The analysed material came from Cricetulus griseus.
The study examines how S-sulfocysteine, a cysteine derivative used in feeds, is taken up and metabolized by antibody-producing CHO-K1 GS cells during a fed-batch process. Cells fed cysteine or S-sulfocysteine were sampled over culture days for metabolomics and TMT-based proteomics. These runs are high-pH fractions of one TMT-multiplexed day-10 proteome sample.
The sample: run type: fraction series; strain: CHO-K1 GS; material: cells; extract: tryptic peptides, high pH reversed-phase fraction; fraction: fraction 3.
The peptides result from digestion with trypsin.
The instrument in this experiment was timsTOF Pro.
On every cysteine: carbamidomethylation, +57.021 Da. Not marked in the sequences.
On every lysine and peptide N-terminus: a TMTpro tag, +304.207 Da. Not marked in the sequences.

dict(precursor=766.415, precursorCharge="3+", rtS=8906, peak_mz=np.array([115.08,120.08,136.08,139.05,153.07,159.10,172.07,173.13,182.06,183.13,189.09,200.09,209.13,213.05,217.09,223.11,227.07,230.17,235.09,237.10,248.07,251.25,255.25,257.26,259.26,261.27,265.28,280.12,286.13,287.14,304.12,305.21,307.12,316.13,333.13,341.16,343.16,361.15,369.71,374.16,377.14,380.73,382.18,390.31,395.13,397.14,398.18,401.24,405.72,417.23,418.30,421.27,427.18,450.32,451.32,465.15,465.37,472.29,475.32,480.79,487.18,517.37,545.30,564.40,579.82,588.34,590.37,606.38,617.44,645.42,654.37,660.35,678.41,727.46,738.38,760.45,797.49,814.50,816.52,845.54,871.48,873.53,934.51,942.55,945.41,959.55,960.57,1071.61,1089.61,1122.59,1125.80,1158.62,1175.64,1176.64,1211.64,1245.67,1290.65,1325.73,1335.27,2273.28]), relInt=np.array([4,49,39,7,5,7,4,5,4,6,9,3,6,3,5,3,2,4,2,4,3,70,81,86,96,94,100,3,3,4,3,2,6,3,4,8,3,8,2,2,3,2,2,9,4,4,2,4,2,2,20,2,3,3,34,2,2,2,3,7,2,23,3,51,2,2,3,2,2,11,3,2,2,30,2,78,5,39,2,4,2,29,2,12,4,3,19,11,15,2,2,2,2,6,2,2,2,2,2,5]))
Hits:
1) IVQDLSESCFSYLK, probability 0.99
Modifications: only the fixed ones; Elemental formula: C91[13C]14H167N19[15N]4O31S; Monoisotopic mass: 2296.2270 Da; Cleavages seen: 12 of 13; Residues the ladder does not order: C9-F10
Labelled peaks:
F immonium: 120.08
Y immonium: 136.08
tag ion: 305.21
b1: 418.30
y1: 451.32
y5-H2O(2+): 472.29
b2: 517.37
y2: 564.40
b3: 645.42
y3: 727.46
b4: 760.45
y4: 814.50
a5: 845.54
b5: 873.53
b6-H2O: 942.55
b6: 960.57
b7: 1089.61
b8-H2O: 1158.62
b8: 1176.64